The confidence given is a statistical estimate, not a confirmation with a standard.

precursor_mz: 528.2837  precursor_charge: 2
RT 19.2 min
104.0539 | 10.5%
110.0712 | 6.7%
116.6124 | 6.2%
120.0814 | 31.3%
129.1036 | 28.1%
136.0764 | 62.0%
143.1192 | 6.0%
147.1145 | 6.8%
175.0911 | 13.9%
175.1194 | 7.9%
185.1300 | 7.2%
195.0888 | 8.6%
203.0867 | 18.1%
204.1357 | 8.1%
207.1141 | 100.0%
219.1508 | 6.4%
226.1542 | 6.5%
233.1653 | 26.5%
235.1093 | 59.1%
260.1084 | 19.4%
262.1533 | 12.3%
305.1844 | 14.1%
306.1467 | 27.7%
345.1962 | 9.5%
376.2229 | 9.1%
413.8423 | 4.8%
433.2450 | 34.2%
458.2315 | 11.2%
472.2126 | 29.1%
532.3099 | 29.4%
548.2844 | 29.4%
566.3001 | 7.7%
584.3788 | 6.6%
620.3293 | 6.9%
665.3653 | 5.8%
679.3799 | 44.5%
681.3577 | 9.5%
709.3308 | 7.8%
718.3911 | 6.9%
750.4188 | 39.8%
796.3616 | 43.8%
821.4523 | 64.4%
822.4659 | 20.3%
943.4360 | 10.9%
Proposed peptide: AYAAFVGATGK [99%]
Formula: C49H74N12O14
Calculated mass: 1054.5447 Da
Precursor mass error: +7.7 ppm
Matched intensity: 60%
Protein match: Glycosyltransferase family 1 protein (C3Y92_03650, A0A4P6HHW9)
Residues: 428-438
Peak identities: 147.11 = y(1), 204.14 = y(2), 305.18 = y(3), 376.22 = y(4), 433.25 = y(5), 532.31 = y(6), 679.38 = y(7), 750.42 = y(8), 821.45 = y(9), 235.11 = b(2), 306.15 = b(3), 129.10 = y(1)-18, 207.11 = a(2), 120.08 = immonium F, 136.08 = immonium Y

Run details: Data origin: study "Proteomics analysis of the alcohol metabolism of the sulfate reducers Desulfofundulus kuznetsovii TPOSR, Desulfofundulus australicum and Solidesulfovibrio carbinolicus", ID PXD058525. Recorded for this sample: material: cells; genotype: wild type; treatment: electron donor: ethanol; dose: 20 mM; medium: sulfate basal medium with cobalt and vitamin B12; time: mid-exponential phase. The proteins were cleaved with trypsin. Instrument = Orbitrap Exploris 480; fragmentation = HCD.